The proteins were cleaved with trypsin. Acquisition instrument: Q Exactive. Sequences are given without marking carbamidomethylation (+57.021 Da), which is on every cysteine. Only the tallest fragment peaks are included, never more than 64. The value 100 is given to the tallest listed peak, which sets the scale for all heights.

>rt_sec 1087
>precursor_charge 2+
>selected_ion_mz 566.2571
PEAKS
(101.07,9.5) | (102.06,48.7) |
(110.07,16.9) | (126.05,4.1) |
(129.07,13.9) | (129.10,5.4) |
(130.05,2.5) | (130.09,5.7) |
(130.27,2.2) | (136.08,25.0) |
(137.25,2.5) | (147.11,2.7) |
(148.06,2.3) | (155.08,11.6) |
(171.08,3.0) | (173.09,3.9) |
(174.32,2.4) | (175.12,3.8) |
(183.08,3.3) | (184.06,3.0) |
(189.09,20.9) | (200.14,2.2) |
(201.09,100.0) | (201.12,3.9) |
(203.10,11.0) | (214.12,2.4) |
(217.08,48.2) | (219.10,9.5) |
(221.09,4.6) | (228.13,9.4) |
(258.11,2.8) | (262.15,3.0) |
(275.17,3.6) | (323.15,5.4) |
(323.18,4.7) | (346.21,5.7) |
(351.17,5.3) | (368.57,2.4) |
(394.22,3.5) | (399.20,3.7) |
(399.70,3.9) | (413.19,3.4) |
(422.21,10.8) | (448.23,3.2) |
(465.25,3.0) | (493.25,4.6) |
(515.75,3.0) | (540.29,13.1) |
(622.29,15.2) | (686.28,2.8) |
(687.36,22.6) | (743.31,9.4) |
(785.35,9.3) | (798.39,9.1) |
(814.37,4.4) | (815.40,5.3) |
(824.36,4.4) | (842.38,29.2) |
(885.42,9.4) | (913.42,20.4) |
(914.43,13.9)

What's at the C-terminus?
Alanine (A)

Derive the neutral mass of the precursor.
M = (m/z − 1.00728) × 2 = 1130.500 Da.

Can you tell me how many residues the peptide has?
12 residues long.

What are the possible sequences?
VGGHAAEYGAEA
Chance of being right: 99%

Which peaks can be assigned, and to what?
internal GA-CO at 101.07, immonium E at 102.06, immonium H at 110.07, internal GA at 129.07, a2 at 129.10, immonium Y at 136.08, y2-H2O at 201.09, b3 at 214.12, y2 at 219.10, internal YG at 221.09, internal GAE at 258.11, internal GGHA at 323.15, a4 at 323.18, b4 at 351.17, a5 at 394.22, b5 at 422.21, a6 at 465.25, b6 at 493.25, b7 at 622.29, b8 at 785.35, b9-H2O at 824.36, b9 at 842.38, a10 at 885.42, b10 at 913.42

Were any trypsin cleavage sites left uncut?
It has none.

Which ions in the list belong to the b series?
b3, b4, b5, b6, b7, b8, b9 and b10.

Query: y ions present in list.
y2.